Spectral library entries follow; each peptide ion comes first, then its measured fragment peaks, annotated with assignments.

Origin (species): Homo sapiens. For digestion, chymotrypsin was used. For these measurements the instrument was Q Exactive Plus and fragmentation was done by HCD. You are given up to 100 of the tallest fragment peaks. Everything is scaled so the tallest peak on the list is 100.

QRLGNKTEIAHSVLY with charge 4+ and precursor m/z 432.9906
* (101.07 2) = a_1
* (102.06 2) = Imm-E
* (110.07 37) = Imm-H
* (119.05 12)
* (120.08 6)
* (123.04 12)
* (129.10 14)
* (132.10 5)
* (136.08 100) = Imm-Y
* (141.10 2)
* (147.04 7)
* (159.11 4)
* (165.05 60)
* (166.09 4)
* (171.11 2) = int. LG
* (182.08 66) = y_1
* (185.16 2)
* (188.07 2)
* (207.09 2) = int. HS-H2O
* (208.95 3)
* (209.10 2) = int. AH
* (210.95 3)
* (215.14 4)
* (225.10 2) = int. HS
* (226.12 2)
* (231.10 2) = int. TE
* (263.14 2)
* (268.14 2) = b_2-NH3
* (285.17 3) = b_2
* (295.16 2) = y_2
* (332.18 4)
* (340.20 2) = b_6-H2O(2+)
* (349.21 3) = b_6(2+)
* (368.71 4)
* (376.25 3)
* (391.22 2) = b_7-NH3(2+)
* (399.73 4) = b_7(2+)
* (401.89 2)
* (407.57 10)
* (410.90 2)
* (411.22 6)
* (416.90 32) = b_11(3+)
* (424.89 2)
* (430.57 7)
* (435.91 2)
* (436.58 16)
* (439.90 66)
* (445.91 39) = b_12(3+)
* (454.73 2)
* (455.24 2) = b_8-H2O(2+)
* (457.59 2)
* (457.92 3)
* (463.60 10)
* (464.75 2)
* (469.60 18)
* (472.93 7)
* (477.74 5)
* (478.93 2) = b_13(3+)
* (491.26 2)
* (499.77 3)
* (506.25 2)
* (520.79 2) = b_9(2+)
* (528.26 8)
* (533.81 3)
* (542.32 5)
* (547.31 6) = b_10-H2O(2+)
* (547.80 5) = b_10-NH3(2+)
* (552.29 3) = b_5-NH3
* (556.31 15) = b_10(2+)
* (566.81 2)
* (569.31 5) = b_5
* (583.78 3)
* (584.29 3)
* (586.34 3)
* (592.32 2)
* (592.79 6)
* (602.33 2)
* (609.33 2)
* (610.85 6)
* (615.84 5) = b_11-H2O(2+)
* (616.33 4) = b_11-NH3(2+)
* (621.30 3)
* (624.84 17) = b_11(2+)
* (645.35 2)
* (645.85 2)
* (650.35 4)
* (650.85 6)
* (654.37 2)
* (654.86 2)
* (659.35 19) = b_12-H2O(2+)
* (668.36 20) = b_12(2+)
* (680.38 2) = b_6-NH3
* (694.89 3)
* (697.41 6) = b_6
* (700.37 2)
* (703.89 3)
* (708.89 7) = b_13-H2O(2+)
* (717.89 8) = b_13(2+)
* (1111.63 3) = b_10
* (1180.62 2)
Certainty: 99%

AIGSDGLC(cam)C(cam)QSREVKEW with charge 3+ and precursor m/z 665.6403
* (100.66 3)
* (100.71 2)
* (100.77 1)
* (117.07 1) = int. GS-CO
* (127.05 1) = int. GS-H2O
* (129.10 25)
* (130.06 2)
* (133.04 2) = Imm-C(cam)
* (136.08 1)
* (143.12 2) = int. IG-CO
* (145.06 3) = int. GS
* (147.08 4)
* (157.13 100) = a_2
* (159.09 1) = Imm-W
* (171.11 3) = int. IG
* (182.08 1)
* (185.13 26) = b_2
* (188.07 4)
* (205.10 3) = y_1
* (217.14 2)
* (228.17 1) = int. VK
* (240.13 3) = int. KE-H2O
* (242.08 2) = int. GSD-H2O
* (242.15 5) = b_3
* (246.14 1)
* (258.14 2) = int. KE
* (260.09 2) = int. GSD
* (270.12 1)
* (286.14 1) = int. DGL
* (302.15 2)
* (316.13 11) = y_2-H2O
* (317.11 2) = int. GSDG
* (334.14 2) = y_2
* (357.21 1) = int. EVK
* (384.19 2)
* (402.20 4)
* (412.18 2)
* (430.19 3)
* (462.23 11) = y_3
* (480.24 2)
* (561.30 2) = y_4
* (580.25 1)
* (589.26 3)
* (598.26 2)
* (598.39 1)
* (611.29 2) = y_9(2+)
* (611.78 1)
* (625.74 3)
* (636.29 1)
* (645.29 3)
* (661.28 2)
* (674.31 5)
* (675.30 2)
* (675.79 1)
* (691.30 11) = y_10(2+)
* (731.82 3)
* (739.33 2) = y_11-NH3(2+)
* (747.40 1)
* (747.84 3) = y_11(2+)
* (767.35 1) = b_14(2+)
* (775.33 2)
* (776.35 15) = y_12(2+)
* (786.33 1)
* (789.85 1)
* (794.84 6)
* (803.85 17)
* (812.85 2)
* (831.49 1)
* (833.87 7) = y_13(2+)
* (850.91 2)
* (851.40 1)
* (868.87 1) = y_14-NH3(2+)
* (877.38 7) = y_14(2+)
* (882.88 1)
* (888.41 2)
* (896.89 7) = y_15-H2O(2+)
* (905.89 45) = y_15(2+)
* (920.37 1)
* (933.47 3) = y_7
* (933.93 1)
* (934.46 2)
* (959.48 6)
* (1031.60 1)
* (1048.47 3)
* (1061.53 2) = y_8
* (1062.51 1)
* (1087.55 2)
* (1090.47 3)
* (1121.44 1)
* (1177.50 1)
* (1205.49 2)
* (1221.57 4) = y_9
* (1222.54 2)
* (1250.48 3)
* (1292.52 1)
* (1321.58 2)
* (1322.54 1)
* (1349.55 10)
* (1381.60 4) = y_10
* (1477.65 3) = y_11-NH3
Certainty: 99%

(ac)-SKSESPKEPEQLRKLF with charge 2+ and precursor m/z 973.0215
* (101.72 3)
* (107.11 3)
* (107.17 5)
* (107.22 3)
* (108.11 43)
* (108.17 67)
* (108.22 31)
* (114.51 7)
* (114.62 4)
* (129.10 38)
* (129.11 2)
* (153.87 4)
* (153.98 4)
* (171.11 4)
* (198.12 2)
* (210.03 3)
* (226.15 8) = int. PK
* (240.13 5) = b_2-H2O
* (258.14 5) = b_2
* (297.16 2)
* (304.11 3) = int. SES
* (309.16 9)
* (313.19 3) = int. SPK
* (327.17 21) = b_3-H2O
* (337.19 3)
* (345.18 9) = b_3
* (351.17 2)
* (387.19 3)
* (396.19 3)
* (407.27 7) = y_3
* (414.20 7)
* (424.22 2)
* (432.21 7) = int. KSES
* (438.20 4)
* (442.23 3) = int. ESPK
* (446.22 3) = a_4
* (456.21 12) = b_4-H2O
* (474.22 17) = b_4
* (507.22 2)
* (525.23 10)
* (533.26 5) = a_5
* (543.24 19) = b_5-H2O
* (561.25 20) = b_5
* (563.36 8) = y_4
* (640.30 2) = b_6-H2O
* (658.30 5) = b_6
* (676.45 7) = y_5
* (692.90 7) = y_11(2+)
* (736.42 11) = y_12(2+)
* (736.92 12) = y_12(2+) 13C
* (768.39 3) = b_7-H2O
* (769.89 6) = b_13(2+)
* (786.40 15) = b_7
* (800.94 4) = y_13(2+)
* (801.44 6) = y_13(2+) 13C
* (804.51 11) = y_6
* (825.44 3)
* (825.94 4)
* (827.40 3)
* (833.94 18) = b_14(2+)
* (844.45 21) = y_14(2+)
* (873.75 4)
* (874.09 5)
* (874.41 4)
* (876.49 6)
* (876.99 8)
* (879.42 3)
* (881.48 11) = b_15-H2O(2+)
* (881.98 15) = b_15-NH3(2+)
* (887.45 4) = a_8
* (890.48 29) = b_15(2+)
* (890.98 40) = b_15(2+) 13C
* (897.43 27) = b_8-H2O
* (899.49 10)
* (899.99 13) = y_15-NH3(2+)
* (908.50 11) = y_15(2+)
* (915.44 41) = b_8
* (943.51 2)
* (949.51 3)
* (952.51 2)
* (955.01 6)
* (955.51 9)
* (958.02 5)
* (964.02 40) = prec-H2O(2+)
* (964.52 71) = prec-NH3(2+)
* (1013.60 2)
* (1030.60 100) = y_8
* (1141.52 6)
* (1159.65 22) = y_9
* (1269.59 2) = b_11
* (1287.75 6) = y_10
* (1367.77 2) = y_11-NH3
* (1382.69 2) = b_12
* (1384.80 66) = y_11
* (1471.83 26) = y_12
* (1538.78 3) = b_13
* (1600.87 6) = y_13
* (1601.87 8) = y_13 13C
* (1602.85 2)
* (1687.91 6) = y_14
Certainty: 99%